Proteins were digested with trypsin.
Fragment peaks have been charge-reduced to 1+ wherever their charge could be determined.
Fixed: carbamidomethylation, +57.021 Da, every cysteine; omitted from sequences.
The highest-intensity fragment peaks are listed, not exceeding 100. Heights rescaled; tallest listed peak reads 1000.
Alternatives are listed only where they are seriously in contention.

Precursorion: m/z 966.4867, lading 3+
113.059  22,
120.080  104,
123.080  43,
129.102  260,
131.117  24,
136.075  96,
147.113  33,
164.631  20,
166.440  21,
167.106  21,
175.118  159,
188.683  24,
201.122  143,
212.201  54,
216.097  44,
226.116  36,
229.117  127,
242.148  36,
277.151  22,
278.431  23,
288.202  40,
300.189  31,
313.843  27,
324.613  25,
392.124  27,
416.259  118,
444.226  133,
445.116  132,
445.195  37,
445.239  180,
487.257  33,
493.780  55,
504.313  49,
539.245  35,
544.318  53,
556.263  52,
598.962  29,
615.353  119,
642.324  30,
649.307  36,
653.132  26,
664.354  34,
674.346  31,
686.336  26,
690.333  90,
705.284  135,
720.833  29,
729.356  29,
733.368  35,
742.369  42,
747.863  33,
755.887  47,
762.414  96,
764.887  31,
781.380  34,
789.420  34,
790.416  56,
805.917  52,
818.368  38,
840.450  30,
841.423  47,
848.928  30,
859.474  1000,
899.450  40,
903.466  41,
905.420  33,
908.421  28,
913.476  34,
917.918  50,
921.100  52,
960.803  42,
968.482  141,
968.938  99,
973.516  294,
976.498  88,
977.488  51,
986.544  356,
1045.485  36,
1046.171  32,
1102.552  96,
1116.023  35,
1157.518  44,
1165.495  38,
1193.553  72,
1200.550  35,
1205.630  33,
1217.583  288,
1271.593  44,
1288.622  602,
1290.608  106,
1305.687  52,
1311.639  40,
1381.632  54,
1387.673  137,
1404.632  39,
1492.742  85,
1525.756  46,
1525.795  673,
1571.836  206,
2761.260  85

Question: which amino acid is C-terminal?
Residue: arginine (R).

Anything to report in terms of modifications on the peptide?
Yes. Modification list: oxidation on M11.

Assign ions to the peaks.
120.08 (immonium F) | 136.08 (immonium Y) | 175.12 (y1) | 201.12 (internal-SL) | 216.10 (internal-AGS) | 242.15 (internal-GAL) | 277.15 (b2) | 288.20 (y2) | 300.19 (internal-VSL) | 416.26 (y4) | 487.26 (y9^2) | 504.31 (b4) | 544.32 (y5) | 615.35 (y6) | 690.33 (b14-18^2) | 742.37 (y14-17^2) | 755.89 (b15^2) | 762.41 (b7) | 859.47 (y8) | 960.80 (prec-17^3) | 973.52 (y9) | 977.49 (b10) | 1102.55 (y10) | 1193.55 (b12-18) | 1200.55 (y11-17) | 1217.58 (y11) | 1271.59 (y12-17) | 1288.62 (y12) | 1387.67 (y13) | 1492.74 (b15-18)

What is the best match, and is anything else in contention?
{"LYKVSNGAGSM[+15.9949]SVSLVADENPFAQGALR": "99%"}

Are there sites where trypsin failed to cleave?
After K3; 1 in total.